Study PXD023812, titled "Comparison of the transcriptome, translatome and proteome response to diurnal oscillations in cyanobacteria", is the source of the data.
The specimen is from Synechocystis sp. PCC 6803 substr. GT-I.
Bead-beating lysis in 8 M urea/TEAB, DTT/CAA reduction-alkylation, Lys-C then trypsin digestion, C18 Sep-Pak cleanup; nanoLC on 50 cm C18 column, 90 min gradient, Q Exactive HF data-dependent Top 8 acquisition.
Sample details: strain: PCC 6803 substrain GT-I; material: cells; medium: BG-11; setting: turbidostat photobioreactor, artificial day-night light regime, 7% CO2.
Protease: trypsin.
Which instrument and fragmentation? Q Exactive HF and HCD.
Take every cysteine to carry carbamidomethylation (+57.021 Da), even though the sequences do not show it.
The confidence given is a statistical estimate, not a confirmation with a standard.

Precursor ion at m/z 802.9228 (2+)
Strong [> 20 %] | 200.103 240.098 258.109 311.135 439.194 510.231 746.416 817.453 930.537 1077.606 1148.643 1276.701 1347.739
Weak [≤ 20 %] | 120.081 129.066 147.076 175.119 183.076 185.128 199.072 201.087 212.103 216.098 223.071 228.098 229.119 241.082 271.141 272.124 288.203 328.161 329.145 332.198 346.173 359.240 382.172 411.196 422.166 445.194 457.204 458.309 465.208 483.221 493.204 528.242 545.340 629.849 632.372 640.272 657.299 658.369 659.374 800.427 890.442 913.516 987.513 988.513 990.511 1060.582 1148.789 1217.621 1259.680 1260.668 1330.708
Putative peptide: EQAQAFLANSSVALR
Assignment confidence: confident, 99%
Modified residues: none | Theoretical neutral mass: 1603.8318 Da | Matched intensity: 88% | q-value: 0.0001 | From protein: Ssl1533 protein (ssl1533, P74778) | Protein positions: 31-45 | Precursor neutral mass: 1603.831 Da | Order taken from the database: E1-Q2
Peak identities:
175.119  y1
288.203  y2
359.240  y3
458.309  y4
545.340  y5
632.372  y6
746.416  y7
817.453  y8
930.537  y9
1077.606  y10
1148.643  y11
1276.701  y12
1347.739  y13
258.109  b2
329.145  b3
457.204  b4
528.242  b5
800.427  y8-NH3
913.516  y9-NH3
1060.582  y10-NH3
1259.680  y12-NH3
629.849  y12-H2O^2
1330.708  y13-NH3
240.098  b2-H2O
241.082  b2-NH3
311.135  b3-H2O
439.194  b4-H2O
510.231  b5-H2O
657.299  b6-H2O
185.128  int LA
200.103  int QA
271.141  int AQA
328.161  int QAQ
332.198  int AFL
120.081  imm F